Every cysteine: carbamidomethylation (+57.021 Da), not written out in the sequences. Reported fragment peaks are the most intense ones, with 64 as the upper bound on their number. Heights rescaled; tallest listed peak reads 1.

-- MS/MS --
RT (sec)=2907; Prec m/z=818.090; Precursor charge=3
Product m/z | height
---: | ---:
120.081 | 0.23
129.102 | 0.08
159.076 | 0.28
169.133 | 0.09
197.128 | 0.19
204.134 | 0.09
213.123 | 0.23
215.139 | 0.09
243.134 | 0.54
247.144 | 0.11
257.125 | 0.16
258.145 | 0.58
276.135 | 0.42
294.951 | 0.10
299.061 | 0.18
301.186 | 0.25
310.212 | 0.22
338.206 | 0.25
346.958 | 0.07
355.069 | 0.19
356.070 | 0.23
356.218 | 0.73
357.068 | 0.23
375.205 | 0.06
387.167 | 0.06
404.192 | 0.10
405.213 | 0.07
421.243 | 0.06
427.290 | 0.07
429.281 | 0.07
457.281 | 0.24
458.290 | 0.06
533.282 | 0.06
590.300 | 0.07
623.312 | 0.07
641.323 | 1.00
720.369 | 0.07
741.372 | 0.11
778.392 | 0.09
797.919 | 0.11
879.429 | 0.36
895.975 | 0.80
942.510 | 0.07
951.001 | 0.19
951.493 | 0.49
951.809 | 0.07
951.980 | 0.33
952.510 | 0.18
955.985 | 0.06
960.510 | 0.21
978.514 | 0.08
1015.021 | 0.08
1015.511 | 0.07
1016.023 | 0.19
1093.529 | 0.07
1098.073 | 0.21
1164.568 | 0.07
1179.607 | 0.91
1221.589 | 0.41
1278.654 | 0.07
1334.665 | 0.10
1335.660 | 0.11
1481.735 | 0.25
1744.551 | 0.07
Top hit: SAVFQQPVIFLGADVTHPPAGDGK selected as M+1
Assignment confidence: leaning, 75%
Next best: SAVFQQ(deam)PVIFLGADVTHPPAGDGK, doubtful, 15%
Organism: Homo sapiens
Peak identities for the first candidate:
120.081 → F immonium
129.102 → y1-H2O
159.076 → b2
169.133 → int. PV-CO
197.128 → int. PV
204.134 → y2
247.144 → int. VF
257.125 → int. QQ
258.145 → b3
276.135 → int. FQ
310.212 → int. PVI
375.205 → int. VFQ
404.192 → int. FQQ
405.213 → b4
457.281 → int. PVIF
623.312 → y7-H2O
641.323 → y7
741.372 → y15²⁺
778.392 → y8
797.919 → y16²⁺
879.429 → y9
895.975 → y18²⁺
951.001 → y19-H2O²⁺
951.493 → y19-NH3²⁺
952.510 → b9-H2O
978.514 → y10
1015.021 → y20-H2O²⁺
1015.511 → y20-NH3²⁺
1093.529 → y11
1164.568 → y12
1221.589 → y13
1334.665 → y14
1335.660 → y14 M+1
1481.735 → y15

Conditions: This sample is of Homo sapiens origin. Proteins were proteolysed with trypsin. The fragments were produced by HCD.